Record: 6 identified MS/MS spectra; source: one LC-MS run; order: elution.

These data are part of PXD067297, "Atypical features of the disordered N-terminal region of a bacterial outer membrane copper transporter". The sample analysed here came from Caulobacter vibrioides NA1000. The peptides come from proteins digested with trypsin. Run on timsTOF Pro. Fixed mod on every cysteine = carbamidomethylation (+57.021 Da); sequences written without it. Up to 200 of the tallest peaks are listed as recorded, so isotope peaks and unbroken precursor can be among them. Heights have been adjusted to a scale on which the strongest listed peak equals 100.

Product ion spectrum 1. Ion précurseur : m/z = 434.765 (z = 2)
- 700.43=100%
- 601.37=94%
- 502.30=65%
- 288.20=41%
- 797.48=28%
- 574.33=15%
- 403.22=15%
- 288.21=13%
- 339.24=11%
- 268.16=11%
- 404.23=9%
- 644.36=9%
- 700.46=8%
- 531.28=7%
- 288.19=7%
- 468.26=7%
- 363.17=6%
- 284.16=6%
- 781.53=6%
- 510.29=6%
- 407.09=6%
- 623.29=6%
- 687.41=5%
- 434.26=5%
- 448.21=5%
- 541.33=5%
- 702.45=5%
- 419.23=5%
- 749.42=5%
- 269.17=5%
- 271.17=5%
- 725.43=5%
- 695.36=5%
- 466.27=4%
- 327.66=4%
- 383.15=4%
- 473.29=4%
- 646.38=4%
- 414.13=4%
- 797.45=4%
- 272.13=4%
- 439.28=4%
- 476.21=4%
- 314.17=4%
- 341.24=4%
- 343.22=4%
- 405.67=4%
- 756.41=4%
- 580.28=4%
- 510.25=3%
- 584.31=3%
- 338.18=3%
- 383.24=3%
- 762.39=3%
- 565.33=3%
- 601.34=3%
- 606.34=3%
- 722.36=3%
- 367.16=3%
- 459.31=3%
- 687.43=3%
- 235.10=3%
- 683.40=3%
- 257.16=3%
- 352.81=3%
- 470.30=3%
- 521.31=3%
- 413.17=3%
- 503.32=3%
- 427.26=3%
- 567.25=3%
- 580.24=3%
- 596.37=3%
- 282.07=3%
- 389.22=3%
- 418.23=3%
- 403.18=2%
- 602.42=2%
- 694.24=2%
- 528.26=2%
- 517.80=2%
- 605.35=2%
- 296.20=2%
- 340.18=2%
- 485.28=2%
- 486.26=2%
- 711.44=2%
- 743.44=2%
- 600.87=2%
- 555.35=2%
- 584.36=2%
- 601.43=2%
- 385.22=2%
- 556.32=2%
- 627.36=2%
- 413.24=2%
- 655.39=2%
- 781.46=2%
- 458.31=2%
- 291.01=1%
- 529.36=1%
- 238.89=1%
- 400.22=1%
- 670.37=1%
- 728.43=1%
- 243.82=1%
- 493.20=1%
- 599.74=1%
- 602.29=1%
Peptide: APVVVDLR (confident)
Peak annotations:
ion	m/z
y2	288.20
y3	403.22
y4	502.30
y5	601.37
y6	700.43
y7	797.48
b3	268.16
y2-NH3	271.17
y3-H2O	385.22
y4-NH3	485.28
y6-NH3	683.40
int PVV	296.20
int VVD	314.17
int VVVD	413.24
int PVVVD	510.29

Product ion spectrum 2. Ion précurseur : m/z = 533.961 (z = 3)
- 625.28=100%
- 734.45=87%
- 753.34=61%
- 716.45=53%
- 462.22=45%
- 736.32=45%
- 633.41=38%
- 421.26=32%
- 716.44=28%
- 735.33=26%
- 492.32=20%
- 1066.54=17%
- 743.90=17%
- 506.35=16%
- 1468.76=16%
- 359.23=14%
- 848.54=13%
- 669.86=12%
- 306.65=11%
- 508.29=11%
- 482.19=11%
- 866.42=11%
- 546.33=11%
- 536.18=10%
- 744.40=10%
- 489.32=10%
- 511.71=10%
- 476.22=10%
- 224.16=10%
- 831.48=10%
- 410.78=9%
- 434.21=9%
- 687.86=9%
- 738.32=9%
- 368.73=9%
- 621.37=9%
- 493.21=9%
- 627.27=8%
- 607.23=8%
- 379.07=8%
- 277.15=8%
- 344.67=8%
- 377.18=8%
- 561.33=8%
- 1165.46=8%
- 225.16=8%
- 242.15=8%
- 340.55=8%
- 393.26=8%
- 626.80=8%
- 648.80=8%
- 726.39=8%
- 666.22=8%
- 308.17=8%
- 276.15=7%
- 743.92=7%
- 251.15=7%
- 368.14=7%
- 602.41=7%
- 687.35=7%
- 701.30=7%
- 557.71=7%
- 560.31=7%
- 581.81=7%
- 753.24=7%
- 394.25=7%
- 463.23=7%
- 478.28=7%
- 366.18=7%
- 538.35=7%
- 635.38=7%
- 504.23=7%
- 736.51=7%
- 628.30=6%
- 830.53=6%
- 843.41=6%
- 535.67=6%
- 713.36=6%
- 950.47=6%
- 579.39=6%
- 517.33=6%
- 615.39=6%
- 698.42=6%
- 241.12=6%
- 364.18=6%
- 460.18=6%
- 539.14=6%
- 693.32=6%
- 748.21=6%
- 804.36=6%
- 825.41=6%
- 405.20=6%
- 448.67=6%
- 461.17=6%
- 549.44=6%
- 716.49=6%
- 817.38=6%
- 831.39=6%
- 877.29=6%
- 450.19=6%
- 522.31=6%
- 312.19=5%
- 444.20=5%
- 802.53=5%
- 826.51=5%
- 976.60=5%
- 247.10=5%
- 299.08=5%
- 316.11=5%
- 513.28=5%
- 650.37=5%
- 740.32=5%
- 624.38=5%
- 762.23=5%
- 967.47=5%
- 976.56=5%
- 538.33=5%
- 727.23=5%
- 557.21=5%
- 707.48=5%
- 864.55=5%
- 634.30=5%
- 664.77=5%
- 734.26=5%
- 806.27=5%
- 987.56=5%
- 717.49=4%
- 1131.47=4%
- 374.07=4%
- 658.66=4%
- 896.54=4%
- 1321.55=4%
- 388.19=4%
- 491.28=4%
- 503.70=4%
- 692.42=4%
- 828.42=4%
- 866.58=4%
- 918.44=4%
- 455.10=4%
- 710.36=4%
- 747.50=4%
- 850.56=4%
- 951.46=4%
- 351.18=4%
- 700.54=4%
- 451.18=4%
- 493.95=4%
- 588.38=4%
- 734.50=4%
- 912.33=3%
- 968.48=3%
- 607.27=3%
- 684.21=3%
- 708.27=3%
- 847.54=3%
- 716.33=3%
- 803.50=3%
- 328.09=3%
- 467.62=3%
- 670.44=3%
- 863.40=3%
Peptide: LLGHLVTLQYGEEK (confident)
Peak annotations:
ion	m/z
y2	276.15
y3	405.20
y4	462.22
y5	625.28
y6	753.34
y6^2	377.18
y7	866.42
y8	967.47
y9	1066.54
y12^2	687.35
y13^2	743.90
b4	421.26
b6	633.41
b7	734.45
b8	847.54
y4-H2O	444.20
y5-H2O	607.27
y6-H2O	735.33
y6-NH3	736.32
y10-NH3^2	581.81
y13-H2O	1468.76
b6-H2O	615.39
b7-H2O	716.45
a4	393.26
int LQ	242.15
int HL	251.15
int LGH	308.17
int GEE	316.11
y12^2 isotope	687.86
y13^2 isotope	744.40
y8 isotope	968.48

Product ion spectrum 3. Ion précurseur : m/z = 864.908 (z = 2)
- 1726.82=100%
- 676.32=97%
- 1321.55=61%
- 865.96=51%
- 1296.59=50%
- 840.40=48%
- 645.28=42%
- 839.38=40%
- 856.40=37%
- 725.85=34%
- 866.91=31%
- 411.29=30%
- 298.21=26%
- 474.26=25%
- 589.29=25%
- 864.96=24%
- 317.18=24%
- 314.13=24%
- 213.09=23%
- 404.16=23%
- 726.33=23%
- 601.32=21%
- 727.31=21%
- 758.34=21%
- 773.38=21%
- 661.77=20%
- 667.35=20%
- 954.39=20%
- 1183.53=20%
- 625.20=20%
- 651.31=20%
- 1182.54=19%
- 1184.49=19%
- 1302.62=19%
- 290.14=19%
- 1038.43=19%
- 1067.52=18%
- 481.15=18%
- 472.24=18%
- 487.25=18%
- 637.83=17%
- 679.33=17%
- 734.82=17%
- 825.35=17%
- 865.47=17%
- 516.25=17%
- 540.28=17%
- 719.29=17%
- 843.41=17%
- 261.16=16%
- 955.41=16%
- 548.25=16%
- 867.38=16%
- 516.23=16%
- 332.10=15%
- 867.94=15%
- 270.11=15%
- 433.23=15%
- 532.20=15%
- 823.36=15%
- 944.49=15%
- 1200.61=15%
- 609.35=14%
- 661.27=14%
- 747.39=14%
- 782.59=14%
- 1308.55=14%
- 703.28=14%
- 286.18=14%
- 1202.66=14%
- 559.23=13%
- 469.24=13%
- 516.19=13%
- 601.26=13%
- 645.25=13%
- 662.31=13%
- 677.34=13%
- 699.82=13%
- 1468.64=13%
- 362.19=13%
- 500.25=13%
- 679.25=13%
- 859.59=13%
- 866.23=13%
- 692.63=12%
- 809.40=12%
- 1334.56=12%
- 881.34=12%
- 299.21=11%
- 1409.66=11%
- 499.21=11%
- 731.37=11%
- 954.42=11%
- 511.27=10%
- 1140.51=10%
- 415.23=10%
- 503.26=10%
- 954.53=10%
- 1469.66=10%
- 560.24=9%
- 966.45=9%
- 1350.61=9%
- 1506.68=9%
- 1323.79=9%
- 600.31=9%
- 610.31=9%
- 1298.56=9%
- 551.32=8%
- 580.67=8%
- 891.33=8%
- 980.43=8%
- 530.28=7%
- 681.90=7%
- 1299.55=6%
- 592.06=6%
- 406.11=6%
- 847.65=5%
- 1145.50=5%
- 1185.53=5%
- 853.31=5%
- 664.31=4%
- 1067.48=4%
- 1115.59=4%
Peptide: FLATNDLDYSDIADR (confident)
Peak annotations:
ion	m/z
y4	474.26
y5	589.29
y6	676.32
y7	839.38
y8	954.42
y9	1067.52
y10	1182.54
y11	1296.59
y13	1468.64
y13^2	734.82
b2	261.16
b4	433.23
b6	662.31
b10	1140.51
y13-NH3^2	726.33
b4-H2O	415.23
b6-NH3	645.28
b12-H2O	1350.61
precursor-NH3^2	856.40
y10 isotope	1183.53

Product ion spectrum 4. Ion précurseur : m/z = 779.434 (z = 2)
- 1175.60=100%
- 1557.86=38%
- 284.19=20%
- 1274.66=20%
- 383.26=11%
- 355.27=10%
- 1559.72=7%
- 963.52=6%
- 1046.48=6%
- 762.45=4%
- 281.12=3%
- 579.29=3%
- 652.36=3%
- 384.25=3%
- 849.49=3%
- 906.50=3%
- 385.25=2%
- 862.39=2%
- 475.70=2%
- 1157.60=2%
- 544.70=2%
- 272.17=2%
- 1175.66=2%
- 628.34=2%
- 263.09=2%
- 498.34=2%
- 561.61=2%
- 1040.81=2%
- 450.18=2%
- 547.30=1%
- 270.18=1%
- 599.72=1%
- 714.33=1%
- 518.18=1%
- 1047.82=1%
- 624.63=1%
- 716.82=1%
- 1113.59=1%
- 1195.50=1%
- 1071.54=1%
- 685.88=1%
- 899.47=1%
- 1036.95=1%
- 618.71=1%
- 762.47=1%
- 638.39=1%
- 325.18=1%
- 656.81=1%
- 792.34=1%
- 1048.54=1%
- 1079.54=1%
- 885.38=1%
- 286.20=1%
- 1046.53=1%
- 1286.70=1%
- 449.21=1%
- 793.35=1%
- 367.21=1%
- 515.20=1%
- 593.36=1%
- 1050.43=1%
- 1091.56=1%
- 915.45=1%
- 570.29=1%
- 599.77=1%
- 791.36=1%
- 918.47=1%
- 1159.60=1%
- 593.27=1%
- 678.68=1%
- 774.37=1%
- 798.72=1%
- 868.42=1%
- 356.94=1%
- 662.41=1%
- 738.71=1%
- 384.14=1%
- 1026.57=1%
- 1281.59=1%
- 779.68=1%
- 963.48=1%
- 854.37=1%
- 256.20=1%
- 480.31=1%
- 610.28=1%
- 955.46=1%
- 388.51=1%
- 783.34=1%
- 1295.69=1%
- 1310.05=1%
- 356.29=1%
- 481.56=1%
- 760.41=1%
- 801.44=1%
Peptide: IGLVPDGGSTYLLPR (confident)
Peak annotations:
ion	m/z
y2	272.17
y4	498.34
y6	762.45
y7	849.49
y8	906.50
y9	963.52
y11	1175.60
y12	1274.66
b3	284.19
b4	383.26
b5	480.31
b7	652.36
b13	1286.70
y11-H2O	1157.60
y11-H2O^2	579.29
y13-NH3^2	685.88
a3	256.20
precursor	1557.86
int GLV	270.18
int PDGGST	515.20

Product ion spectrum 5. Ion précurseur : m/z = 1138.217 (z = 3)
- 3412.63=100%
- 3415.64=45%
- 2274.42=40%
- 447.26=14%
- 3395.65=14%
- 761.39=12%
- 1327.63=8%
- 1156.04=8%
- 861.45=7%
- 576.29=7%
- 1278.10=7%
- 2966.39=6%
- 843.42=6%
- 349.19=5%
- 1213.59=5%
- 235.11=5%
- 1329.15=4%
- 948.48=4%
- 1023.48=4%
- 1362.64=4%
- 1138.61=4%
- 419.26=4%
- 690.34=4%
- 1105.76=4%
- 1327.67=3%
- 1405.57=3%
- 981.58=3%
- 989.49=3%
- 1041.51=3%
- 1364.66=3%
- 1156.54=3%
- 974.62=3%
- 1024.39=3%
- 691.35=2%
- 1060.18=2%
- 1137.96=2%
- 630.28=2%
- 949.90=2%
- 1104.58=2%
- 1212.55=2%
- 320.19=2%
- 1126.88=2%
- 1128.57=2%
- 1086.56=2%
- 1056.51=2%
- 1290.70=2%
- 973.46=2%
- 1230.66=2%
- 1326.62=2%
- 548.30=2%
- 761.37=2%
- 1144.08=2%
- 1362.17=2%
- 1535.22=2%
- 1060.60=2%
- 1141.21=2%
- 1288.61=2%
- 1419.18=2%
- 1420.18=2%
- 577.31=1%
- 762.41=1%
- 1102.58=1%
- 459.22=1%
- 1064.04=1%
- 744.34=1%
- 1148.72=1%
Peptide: AYLVENAVELDDDAMEAYLGGEEPSIETIKK (probable)
Peak annotations:
ion	m/z
y11	1230.66
y21^2	1156.04
y24^2	1326.62
y25^2	1362.17
y26^2	1419.18
y27	2966.39
y29^3	1060.18
b2	235.11
b4	447.26
b6	690.34
b7	761.39
b9	989.49
b10	1102.58
b7-NH3	744.34
b8-NH3	843.42
precursor	3412.63
b6 isotope	691.35
y21^2 isotope	1156.54

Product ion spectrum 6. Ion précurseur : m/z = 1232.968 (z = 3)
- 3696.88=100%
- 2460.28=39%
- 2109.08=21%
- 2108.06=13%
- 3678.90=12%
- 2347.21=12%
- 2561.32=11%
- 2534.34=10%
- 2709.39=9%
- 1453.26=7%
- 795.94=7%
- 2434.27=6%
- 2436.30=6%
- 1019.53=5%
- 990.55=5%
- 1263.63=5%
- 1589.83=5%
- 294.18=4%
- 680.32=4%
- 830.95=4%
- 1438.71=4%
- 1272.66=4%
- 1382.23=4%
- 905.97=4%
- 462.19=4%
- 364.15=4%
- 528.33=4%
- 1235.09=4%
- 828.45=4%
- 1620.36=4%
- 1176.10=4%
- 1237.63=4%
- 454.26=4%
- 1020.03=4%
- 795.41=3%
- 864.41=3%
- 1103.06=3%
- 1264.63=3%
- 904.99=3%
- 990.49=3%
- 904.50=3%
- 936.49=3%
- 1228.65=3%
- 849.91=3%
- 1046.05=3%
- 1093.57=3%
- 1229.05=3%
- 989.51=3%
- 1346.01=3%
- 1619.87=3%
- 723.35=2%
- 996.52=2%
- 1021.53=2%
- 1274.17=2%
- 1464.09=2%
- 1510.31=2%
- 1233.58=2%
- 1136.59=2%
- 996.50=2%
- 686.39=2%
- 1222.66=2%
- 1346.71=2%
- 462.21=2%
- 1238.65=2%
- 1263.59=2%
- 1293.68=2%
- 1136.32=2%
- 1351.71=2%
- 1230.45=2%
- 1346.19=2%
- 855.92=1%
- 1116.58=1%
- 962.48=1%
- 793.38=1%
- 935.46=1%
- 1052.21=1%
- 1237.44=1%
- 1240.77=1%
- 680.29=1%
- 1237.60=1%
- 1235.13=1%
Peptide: DKPYAFAAAGTAVPLTVSEFAPAALTFPVIFAGDDR (probable)
Peak annotations:
ion	m/z
y4	462.19
y6	680.29
y9	989.51
y10	1136.59
y11	1237.63
y15	1589.83
y15^2	795.41
y16^2	830.95
y23	2434.27
b7	793.38
b8	864.41
b9	935.46
b13	1263.63
b21	2108.06
b22^2	1103.06
b24	2347.21
b25	2460.28
b26	2561.32
y25-H2O^2	1293.68
b17-H2O^2	828.45
b19-H2O^2	936.49
b21-NH3^2	1046.05
b26-NH3^2	1272.66
b27-NH3^2	1346.19
precursor	3696.88
int SEF	364.15